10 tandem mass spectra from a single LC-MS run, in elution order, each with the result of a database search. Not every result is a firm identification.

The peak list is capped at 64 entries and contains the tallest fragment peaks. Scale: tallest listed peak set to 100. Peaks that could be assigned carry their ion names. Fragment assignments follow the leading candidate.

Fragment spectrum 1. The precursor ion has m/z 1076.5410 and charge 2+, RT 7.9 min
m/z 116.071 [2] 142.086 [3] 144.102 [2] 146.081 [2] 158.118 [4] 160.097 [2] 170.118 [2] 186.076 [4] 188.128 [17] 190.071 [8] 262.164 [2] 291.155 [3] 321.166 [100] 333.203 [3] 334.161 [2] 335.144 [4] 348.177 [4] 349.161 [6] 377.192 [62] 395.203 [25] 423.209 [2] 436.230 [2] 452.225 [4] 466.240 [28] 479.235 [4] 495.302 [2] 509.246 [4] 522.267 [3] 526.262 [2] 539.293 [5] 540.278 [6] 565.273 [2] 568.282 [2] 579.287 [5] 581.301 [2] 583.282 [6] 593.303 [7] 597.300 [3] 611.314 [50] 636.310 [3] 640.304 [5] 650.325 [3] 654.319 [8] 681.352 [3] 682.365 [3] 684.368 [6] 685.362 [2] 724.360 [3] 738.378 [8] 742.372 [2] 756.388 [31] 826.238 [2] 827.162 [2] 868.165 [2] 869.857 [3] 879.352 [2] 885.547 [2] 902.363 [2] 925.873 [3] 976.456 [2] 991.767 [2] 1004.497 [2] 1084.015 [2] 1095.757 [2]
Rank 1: unassigned

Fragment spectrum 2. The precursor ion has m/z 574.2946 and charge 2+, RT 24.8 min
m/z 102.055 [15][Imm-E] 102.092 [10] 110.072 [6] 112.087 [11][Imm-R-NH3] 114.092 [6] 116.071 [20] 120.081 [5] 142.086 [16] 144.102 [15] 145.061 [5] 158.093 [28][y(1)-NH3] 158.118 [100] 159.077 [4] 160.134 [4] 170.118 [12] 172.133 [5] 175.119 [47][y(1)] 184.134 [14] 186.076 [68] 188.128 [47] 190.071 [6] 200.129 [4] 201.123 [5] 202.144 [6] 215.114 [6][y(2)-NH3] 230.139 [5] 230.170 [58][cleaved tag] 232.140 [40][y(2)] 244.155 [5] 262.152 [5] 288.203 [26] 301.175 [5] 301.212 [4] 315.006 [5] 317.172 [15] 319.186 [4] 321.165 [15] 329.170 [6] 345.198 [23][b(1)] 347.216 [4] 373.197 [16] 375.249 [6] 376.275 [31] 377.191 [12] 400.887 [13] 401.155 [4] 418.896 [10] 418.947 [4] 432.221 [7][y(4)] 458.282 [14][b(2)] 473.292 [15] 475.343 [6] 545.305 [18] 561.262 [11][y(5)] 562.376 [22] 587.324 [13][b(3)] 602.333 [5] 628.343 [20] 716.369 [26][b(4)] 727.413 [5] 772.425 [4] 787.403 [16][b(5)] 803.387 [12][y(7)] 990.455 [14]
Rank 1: [TMT6plex]-DLEEAEGR
P(correct): 99%
Close rivals: none

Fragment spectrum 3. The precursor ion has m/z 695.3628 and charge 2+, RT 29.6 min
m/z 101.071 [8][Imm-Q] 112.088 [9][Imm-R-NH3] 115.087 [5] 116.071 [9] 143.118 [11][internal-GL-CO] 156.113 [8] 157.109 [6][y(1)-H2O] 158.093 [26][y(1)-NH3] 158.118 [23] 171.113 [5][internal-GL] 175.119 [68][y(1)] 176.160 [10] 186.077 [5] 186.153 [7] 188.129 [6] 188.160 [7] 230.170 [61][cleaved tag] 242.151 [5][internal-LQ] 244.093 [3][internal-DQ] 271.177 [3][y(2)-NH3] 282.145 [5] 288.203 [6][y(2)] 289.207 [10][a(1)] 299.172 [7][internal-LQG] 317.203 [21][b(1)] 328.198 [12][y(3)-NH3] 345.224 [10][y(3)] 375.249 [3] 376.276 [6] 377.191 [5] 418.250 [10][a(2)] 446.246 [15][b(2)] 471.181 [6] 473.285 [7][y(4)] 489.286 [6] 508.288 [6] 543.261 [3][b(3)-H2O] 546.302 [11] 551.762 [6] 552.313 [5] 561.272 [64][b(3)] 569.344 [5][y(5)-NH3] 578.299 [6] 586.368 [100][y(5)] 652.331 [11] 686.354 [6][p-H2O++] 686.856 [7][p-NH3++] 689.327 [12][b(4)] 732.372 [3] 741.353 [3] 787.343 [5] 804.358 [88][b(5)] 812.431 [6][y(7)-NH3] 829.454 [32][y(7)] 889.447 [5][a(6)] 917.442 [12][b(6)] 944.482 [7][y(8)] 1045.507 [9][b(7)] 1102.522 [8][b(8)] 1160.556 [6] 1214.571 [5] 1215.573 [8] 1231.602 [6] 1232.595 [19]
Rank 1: [TMT6plex]-SEDQDLQGLR
P(correct): 99%
Close rivals: none

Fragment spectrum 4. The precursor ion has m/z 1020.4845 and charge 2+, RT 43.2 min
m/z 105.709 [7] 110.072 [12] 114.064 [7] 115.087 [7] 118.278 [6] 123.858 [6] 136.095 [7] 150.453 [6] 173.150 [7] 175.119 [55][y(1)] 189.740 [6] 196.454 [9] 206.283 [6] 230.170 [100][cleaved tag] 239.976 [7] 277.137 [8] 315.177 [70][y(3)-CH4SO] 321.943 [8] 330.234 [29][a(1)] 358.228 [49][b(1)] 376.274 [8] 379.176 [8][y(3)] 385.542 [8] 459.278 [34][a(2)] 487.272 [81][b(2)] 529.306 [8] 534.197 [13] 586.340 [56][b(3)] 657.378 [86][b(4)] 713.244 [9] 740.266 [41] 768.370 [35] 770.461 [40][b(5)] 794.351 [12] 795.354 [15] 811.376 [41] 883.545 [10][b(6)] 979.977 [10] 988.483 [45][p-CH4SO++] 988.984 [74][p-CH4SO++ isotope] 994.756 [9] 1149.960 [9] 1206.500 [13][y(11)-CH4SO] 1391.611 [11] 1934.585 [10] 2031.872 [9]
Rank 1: [TMT6plex]-QEVAILEASC[Carbamidomethyl]SEDM[Oxidation]GR
P(correct): 99%
Close rivals: none

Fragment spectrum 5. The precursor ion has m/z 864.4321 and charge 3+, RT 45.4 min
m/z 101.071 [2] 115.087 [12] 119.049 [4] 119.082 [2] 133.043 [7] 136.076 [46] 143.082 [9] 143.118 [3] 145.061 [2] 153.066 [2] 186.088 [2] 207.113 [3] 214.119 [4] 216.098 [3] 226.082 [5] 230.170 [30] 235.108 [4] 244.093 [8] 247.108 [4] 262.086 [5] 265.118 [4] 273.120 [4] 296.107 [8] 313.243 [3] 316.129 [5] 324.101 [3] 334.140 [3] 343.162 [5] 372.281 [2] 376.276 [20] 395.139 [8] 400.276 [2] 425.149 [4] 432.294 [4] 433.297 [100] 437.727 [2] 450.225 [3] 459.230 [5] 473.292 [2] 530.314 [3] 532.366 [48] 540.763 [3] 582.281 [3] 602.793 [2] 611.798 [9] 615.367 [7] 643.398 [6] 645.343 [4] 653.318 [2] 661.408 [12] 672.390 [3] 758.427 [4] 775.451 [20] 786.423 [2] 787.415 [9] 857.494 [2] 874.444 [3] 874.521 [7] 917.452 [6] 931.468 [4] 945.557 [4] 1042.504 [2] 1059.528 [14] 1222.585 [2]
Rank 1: not identified

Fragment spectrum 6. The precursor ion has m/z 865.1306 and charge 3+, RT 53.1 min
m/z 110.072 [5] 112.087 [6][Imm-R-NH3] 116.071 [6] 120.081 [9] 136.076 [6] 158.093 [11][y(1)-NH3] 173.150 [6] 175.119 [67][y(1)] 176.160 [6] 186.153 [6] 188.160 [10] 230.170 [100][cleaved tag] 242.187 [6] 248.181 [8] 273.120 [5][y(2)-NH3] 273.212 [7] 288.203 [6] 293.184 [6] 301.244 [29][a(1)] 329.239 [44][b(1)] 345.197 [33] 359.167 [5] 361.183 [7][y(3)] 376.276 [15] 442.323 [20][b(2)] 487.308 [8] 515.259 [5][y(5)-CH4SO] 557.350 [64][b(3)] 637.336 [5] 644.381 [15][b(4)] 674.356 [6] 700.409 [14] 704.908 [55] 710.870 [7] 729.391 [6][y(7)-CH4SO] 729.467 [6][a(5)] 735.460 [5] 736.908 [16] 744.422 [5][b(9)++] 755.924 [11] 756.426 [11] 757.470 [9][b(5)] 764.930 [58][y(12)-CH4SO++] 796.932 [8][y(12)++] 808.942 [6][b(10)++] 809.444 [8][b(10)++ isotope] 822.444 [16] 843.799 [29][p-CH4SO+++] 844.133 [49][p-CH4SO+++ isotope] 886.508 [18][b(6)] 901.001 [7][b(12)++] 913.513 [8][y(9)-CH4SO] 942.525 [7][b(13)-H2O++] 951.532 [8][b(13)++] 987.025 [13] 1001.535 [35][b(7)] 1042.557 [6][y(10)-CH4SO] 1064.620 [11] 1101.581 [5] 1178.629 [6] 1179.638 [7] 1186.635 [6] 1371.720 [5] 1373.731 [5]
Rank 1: [TMT6plex]-VIDSLEDEK[TMT6plex]EALTLAM[Oxidation]ADR
P(correct): 99%
Close rivals: none

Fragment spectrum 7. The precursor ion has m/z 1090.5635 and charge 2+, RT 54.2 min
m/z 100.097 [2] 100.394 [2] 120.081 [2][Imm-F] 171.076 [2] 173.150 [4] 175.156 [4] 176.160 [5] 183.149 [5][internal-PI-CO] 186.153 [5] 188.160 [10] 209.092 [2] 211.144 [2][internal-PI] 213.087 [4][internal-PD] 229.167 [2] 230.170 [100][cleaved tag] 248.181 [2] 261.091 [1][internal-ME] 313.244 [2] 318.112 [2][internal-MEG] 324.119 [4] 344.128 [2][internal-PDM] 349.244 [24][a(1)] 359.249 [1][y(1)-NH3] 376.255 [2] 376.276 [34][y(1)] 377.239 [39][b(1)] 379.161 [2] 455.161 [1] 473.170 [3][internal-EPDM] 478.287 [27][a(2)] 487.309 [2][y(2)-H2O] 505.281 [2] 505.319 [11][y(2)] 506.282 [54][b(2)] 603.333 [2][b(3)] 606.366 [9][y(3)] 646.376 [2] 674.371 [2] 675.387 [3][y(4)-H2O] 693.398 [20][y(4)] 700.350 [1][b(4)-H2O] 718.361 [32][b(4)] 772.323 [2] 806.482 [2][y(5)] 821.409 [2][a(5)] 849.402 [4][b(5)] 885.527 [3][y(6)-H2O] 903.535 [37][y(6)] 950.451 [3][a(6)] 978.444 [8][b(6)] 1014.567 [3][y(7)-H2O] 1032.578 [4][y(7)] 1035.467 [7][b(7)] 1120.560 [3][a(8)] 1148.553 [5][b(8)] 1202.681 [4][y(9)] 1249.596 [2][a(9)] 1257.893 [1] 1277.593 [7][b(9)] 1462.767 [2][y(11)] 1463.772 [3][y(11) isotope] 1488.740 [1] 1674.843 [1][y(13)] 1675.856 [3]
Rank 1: [TMT6plex]-FEPDMEGLEPISTEK[TMT6plex]
P(correct): 99%
Close rivals: none

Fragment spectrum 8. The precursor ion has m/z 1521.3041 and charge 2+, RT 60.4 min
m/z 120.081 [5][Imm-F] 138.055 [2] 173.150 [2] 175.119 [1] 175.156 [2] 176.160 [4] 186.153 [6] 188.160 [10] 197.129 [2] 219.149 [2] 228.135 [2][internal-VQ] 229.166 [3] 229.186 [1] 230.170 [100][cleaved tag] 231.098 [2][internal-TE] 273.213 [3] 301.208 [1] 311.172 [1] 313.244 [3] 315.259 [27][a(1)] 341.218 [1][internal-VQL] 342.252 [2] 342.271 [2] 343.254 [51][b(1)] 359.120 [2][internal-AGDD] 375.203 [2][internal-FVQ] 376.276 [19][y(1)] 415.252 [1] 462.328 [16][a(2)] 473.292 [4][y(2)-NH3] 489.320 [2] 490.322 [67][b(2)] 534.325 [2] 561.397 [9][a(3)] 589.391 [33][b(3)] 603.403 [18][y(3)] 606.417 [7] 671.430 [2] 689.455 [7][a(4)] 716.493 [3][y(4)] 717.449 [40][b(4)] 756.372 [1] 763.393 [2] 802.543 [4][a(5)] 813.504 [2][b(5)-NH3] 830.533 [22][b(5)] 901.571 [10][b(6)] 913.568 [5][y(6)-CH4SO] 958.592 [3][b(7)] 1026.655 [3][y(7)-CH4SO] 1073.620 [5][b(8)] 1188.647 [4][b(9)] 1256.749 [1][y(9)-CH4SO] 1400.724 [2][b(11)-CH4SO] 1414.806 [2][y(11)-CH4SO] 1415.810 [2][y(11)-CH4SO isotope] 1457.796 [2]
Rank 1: [TMT6plex]-LFVQLAGDDM[Oxidation]EVSATELM[Oxidation]NILNK[TMT6plex]
P(correct): 99%
Close rivals: none

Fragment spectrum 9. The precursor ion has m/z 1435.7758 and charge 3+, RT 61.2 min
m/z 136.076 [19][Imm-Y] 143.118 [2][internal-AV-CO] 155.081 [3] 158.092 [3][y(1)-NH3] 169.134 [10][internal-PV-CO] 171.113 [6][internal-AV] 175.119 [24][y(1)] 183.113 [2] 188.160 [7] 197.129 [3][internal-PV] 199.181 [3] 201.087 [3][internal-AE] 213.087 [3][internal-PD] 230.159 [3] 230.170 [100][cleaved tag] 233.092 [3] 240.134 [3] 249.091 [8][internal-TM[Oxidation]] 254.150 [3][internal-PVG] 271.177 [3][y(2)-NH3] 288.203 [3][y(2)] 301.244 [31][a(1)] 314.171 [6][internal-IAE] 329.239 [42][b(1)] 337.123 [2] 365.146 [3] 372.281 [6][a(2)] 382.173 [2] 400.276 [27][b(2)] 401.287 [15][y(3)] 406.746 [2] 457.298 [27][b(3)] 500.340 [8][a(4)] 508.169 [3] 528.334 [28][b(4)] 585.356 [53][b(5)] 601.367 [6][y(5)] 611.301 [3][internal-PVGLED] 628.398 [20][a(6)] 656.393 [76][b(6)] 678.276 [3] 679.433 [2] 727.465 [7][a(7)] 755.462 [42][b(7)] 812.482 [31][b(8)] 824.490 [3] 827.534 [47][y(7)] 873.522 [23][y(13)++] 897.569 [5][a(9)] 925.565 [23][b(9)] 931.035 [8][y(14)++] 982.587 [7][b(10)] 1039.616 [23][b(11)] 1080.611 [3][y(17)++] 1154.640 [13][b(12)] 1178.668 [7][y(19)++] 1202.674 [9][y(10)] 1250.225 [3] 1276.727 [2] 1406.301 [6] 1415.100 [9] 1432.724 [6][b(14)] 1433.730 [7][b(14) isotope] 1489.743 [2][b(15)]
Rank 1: [TMT6plex]-VAGAGAVGLGGDYDGVTM[Oxidation]LPVGLEDVSK[TMT6plex]YPDLIAELLR
P(correct): 99%
Close rivals: none

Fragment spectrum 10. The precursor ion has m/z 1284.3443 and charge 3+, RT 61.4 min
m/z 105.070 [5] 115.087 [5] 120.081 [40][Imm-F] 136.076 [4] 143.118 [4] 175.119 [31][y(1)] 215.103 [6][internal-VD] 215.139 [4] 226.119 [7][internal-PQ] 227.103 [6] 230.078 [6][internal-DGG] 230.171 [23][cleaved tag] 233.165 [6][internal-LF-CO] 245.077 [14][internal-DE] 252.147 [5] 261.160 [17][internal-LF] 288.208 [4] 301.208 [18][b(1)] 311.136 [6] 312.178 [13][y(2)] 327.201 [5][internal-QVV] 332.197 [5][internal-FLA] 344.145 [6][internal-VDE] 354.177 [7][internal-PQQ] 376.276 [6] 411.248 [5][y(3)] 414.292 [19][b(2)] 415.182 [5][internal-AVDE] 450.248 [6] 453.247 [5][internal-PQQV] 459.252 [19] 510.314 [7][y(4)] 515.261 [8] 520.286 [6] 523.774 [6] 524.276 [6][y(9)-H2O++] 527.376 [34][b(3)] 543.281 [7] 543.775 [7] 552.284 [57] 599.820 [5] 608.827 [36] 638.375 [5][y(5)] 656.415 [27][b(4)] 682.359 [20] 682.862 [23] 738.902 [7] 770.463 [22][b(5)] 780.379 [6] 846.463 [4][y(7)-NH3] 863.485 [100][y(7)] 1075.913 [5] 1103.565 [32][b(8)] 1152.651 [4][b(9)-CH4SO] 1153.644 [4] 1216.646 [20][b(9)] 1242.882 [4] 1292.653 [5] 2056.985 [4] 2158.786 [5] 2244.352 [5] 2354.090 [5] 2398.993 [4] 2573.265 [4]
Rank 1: [TMT6plex]-ALLENM[Oxidation]EGLFLAVDEIVDGGVILESDPQQVVHR
P(correct): 90%
Close rivals: none

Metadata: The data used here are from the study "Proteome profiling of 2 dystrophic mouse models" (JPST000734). Species: Mus musculus. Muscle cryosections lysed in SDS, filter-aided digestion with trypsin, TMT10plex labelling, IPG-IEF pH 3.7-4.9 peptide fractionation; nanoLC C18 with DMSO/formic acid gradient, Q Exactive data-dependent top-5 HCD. Experimental condition: strain: C57BL/6 background; material: tibialis anterior muscle; health: mixed: healthy and Duchenne muscular dystrophy models; multiplexed genotypes: wild type, mdx, mdx52 (3 mice each); fraction: IEF fraction 13. Proteins were digested with trypsin. Which instrument and fragmentation? Q Exactive and HCD.